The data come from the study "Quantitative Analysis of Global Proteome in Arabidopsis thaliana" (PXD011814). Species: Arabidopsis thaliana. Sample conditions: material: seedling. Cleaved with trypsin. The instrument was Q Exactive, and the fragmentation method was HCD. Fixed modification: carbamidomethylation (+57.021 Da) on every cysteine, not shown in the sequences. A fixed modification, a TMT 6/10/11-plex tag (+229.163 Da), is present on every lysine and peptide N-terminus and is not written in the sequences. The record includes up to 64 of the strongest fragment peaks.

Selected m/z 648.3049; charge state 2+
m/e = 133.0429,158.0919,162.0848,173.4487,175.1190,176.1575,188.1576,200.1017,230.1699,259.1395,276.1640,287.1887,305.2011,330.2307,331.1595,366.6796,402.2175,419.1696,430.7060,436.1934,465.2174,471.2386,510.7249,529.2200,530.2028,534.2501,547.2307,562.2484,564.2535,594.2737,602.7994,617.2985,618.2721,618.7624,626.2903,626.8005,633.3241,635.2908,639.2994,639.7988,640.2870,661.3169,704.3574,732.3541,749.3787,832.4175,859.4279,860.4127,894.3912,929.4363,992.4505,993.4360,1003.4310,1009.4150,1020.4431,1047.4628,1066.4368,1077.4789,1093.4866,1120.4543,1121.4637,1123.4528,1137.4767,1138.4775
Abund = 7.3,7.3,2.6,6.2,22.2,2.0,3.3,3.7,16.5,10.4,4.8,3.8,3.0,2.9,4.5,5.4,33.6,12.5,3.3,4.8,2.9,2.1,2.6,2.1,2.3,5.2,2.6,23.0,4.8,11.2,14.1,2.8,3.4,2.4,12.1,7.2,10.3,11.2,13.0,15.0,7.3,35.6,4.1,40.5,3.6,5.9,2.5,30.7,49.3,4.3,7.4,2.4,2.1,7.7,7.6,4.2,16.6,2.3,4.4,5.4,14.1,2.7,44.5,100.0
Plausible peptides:
1. GDCVAQCTR (0.99)
Intensity explained: 56% | Backbone bonds with an ion: 8 of 8 | Order not shown by the fragments: none
Peak annotations: 894.3912 y7; 732.3541 b5; 661.3169 b4; 402.2175 b2; 860.4127 b6; 562.2484 b3; 175.1190 y1; 230.1699 intact tag; 639.7988 prec-H2O++ iso1; 639.2994 prec-H2O++; 419.1696 y3-NH3; 635.2908 y5; 259.1395 y2-NH3; 633.3241 a4; 1009.4150 y8; 1020.4431 b7; 992.4505 a7; 133.0429 imm C(cam); 158.0919 y1-NH3; 832.4175 a6; 534.2501 a3; 436.1934 y3; 564.2535 y4; 276.1640 y2; 704.3574 a5; 287.1887 b1; 200.1017 AQ internal; 547.2307 y4-NH3